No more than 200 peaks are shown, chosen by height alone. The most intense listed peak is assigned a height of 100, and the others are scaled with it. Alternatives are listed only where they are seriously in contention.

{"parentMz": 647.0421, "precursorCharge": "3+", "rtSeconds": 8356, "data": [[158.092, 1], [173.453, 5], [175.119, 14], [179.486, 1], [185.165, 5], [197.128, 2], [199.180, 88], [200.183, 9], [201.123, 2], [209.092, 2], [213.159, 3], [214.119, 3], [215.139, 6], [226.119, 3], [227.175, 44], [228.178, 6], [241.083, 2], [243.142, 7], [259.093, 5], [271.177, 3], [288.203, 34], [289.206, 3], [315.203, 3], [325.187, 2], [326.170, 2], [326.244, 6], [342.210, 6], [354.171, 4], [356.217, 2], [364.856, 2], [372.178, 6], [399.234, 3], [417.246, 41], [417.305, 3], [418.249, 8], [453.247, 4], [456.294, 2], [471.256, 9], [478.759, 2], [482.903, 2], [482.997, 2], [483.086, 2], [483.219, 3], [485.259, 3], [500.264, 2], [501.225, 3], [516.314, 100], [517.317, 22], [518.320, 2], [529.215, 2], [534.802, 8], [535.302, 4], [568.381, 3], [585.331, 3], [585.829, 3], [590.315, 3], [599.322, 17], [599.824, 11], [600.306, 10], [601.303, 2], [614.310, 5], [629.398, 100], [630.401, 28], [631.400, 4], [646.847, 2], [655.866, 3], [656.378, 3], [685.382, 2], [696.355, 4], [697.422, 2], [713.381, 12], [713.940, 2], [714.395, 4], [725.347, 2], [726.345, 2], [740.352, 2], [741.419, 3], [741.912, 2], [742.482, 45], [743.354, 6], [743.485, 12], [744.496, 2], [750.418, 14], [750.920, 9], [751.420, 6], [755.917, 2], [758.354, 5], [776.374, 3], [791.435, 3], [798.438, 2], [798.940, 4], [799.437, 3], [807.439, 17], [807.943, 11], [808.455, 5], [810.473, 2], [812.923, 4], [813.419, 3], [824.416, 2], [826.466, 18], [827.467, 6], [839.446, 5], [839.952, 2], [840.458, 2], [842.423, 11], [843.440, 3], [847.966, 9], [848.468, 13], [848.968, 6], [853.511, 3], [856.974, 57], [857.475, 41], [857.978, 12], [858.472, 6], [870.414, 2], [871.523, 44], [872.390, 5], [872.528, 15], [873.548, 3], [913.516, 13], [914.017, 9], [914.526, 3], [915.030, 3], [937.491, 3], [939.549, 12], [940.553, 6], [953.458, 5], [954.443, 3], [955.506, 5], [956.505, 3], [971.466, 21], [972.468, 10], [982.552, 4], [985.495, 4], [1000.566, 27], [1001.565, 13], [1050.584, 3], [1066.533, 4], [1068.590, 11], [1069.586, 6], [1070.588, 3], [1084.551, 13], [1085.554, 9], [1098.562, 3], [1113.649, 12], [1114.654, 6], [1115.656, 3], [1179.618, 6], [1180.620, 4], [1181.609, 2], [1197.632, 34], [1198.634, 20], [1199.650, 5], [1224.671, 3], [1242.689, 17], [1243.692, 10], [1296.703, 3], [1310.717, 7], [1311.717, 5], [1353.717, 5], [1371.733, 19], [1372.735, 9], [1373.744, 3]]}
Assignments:
175.119  y1 +R
288.203  y2 +L
417.246  y3 +E
516.314  y4 +V
629.398  y5 +L
315.203  y5 2+
742.482  y6 +L
871.523  y7 +E
1000.566  y8 +E
1113.649  y9 +L
1242.689  y10 +E
1371.733  y11 +E
750.418  y12 2+ +K
807.439  y13 2+ +N
856.974  y14 2+ +V
913.516  y15 2+ +I
227.175  b2 +II
326.244  b3 +V
568.381  b5 +NK
697.422  b6 +E
826.466  b7 +E
939.549  b8 +L
1068.590  b9 +E
534.802  b9 2+
1197.632  b10 +E
599.322  b10 2+
1310.717  b11 +L
655.866  b11 2+
158.092  y1-NH3
271.177  y2-NH3
399.234  y3-H2O
853.511  y7-H2O
982.552  y8-H2O
1224.671  y10-H2O
1353.717  y11-H2O
741.419  y12-H2O 2+
741.912  y12-NH3 2+
798.438  y13-H2O 2+
847.966  y14-H2O 2+
848.468  y14-NH3 2+
808.455  b7-H2O
1050.584  b9-H2O
1179.618  b10-H2O
590.315  b10-H2O 2+
199.180  a2
185.165  IV-CO internal
213.159  IV internal
214.119  VN internal
241.083  EE-H2O internal
259.093  EE internal
342.210  VNK internal
356.217  ELL internal
372.178  EEL internal
471.256  VNKE internal
485.259  LEEL internal
200.183  a2 iso1
228.178  b2 iso1
289.206  y2 iso1
418.249  y3 iso1
517.317  y4 iso1
518.320  y4 iso2
535.302  b9 2+ iso1
599.824  b10 2+ iso1
630.401  y5 iso1
631.400  y5 iso2
743.485  y6 iso1
750.920  y12 2+ iso1
751.420  y12 2+ iso2
798.940  y13-H2O 2+ iso1
799.437  y13-H2O 2+ iso2
807.943  y13 2+ iso1
827.467  b7 iso1
848.968  y14-NH3 2+ iso1
857.475  y14 2+ iso1
857.978  y14 2+ iso2
858.472  y14 2+ iso3
872.528  y7 iso1
914.017  y15 2+ iso1
914.526  y15 2+ iso2
915.030  y15 2+ iso3
940.553  b8 iso1
1001.565  y8 iso1
1069.586  b9 iso1
1070.588  b9 iso2
1114.654  y9 iso1
1115.656  y9 iso2
1180.620  b10-H2O iso1
1198.634  b10 iso1
1243.692  y10 iso1
1311.717  b11 iso1
1372.735  y11 iso1
1373.744  y11 iso2
Best candidate: IIVNKEELEELLVELR
Estimated probability: 0.99
Lower-ranked matches: n/a
Modified residues: none | Chemical formula: C87H151N21O28 | Mass error: +0.4 ppm | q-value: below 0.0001 | Precursor neutral mass: 1938.104 Da | Residues whose order the peaks leave open: none

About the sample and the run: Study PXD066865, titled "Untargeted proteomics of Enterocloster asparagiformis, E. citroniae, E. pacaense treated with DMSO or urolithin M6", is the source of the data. For digestion, trypsin was used. Note that the instrument was Orbitrap Fusion.